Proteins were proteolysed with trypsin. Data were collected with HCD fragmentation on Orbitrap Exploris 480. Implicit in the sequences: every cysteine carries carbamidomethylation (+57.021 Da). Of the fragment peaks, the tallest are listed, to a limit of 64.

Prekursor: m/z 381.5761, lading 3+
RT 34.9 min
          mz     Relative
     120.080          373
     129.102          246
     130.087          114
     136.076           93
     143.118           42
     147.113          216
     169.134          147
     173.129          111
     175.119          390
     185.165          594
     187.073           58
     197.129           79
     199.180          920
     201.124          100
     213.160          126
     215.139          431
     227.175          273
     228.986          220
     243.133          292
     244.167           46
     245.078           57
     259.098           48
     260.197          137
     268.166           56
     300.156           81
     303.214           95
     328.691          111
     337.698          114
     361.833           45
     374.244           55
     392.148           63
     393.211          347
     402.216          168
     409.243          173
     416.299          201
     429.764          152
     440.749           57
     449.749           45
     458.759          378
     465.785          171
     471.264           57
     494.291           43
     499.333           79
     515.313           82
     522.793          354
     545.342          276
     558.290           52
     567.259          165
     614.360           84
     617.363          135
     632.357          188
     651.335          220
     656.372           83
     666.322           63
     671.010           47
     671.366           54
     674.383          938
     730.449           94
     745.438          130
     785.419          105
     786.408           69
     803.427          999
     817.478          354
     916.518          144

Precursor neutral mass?
(m/z − 1.00728) × 3 = 1141.706 Da.

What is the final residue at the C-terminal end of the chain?
Lysine, i.e. K.

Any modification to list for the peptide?
Modifications to report: none.

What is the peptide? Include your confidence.
IVISLKDNIK
Confidence: 0.99

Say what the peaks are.
129.102 y1-H2O | 130.087 y1-NH3 | 147.113 y1 | 185.165 a2 | 213.160 b2 | 260.197 y2 | 374.244 y3 | 409.243 y7++ | 465.785 y8++ | 617.363 y5 | 730.449 y6 | 817.478 y7
Probable co-eluting peptide: LLLEEEIKR [z=3] - 175.119 y1 | 227.175 b2 | 303.214 y2 | 416.299 y3 | 545.342 y4 | 674.383 y5 | 803.427 y6